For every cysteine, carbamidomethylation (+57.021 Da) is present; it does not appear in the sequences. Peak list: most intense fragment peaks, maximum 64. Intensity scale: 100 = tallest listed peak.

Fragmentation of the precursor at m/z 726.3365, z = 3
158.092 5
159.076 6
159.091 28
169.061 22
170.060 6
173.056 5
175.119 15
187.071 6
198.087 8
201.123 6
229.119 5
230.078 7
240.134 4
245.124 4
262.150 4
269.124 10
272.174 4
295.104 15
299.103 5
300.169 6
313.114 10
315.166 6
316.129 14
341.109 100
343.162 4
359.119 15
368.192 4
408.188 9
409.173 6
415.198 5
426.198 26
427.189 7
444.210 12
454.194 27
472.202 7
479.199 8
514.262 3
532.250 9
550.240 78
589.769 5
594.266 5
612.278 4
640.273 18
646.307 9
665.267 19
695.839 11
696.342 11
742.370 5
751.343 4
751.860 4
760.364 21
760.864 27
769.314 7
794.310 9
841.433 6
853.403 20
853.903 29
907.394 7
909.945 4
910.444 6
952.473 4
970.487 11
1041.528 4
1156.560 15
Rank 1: EGGDLWEVLDRLEDAGCSR
Match confidence: secure
Competing matches: -
Mods: only the fixed ones | Formula: C90H141N27O34S | Intensity explained: 74% | Backbone bonds with an ion: 15 of 18 | Stretches of unproven order: E1-G2, G3-D4, G16-C17
Fragment matches:
  158.092 y1-NH3
  159.076 a2
  159.091 W immonium
  169.061 b2-H2O
  173.056 int GD
  175.119 y1
  187.071 b2
  201.123 int DL-CO
  229.119 int DL
  230.078 int GGD
  245.124 y2-NH3
  262.150 y2
  272.174 int LW-CO
  300.169 int LW
  316.129 int WE
  341.109 b4-H2O
  343.162 int GGDL
  359.119 b4
  415.198 int DLW
  444.210 a5
  472.202 b5
  479.199 y4
  514.262 int DRLE
  532.250 y9 2+
  550.240 y5
  589.769 y10 2+
  640.273 b6-H2O
  646.307 y11 2+
  665.267 y6
  695.839 y12 2+
  696.342 y12 2+ M+1
  760.364 y13 2+
  760.864 y13 2+ M+1
  769.314 b7-H2O
  794.310 y7
  853.403 y14 2+
  853.903 y14 2+ M+1
  907.394 y8
  909.945 y15 2+
  910.444 y15 2+ M+1

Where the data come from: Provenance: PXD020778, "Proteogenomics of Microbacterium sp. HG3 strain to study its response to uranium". The sample originates from Microbacterium sp. Experimental condition: strain: HG3. Protein cleavage by trypsin. Measurements were performed with Q Exactive HF as the instrument.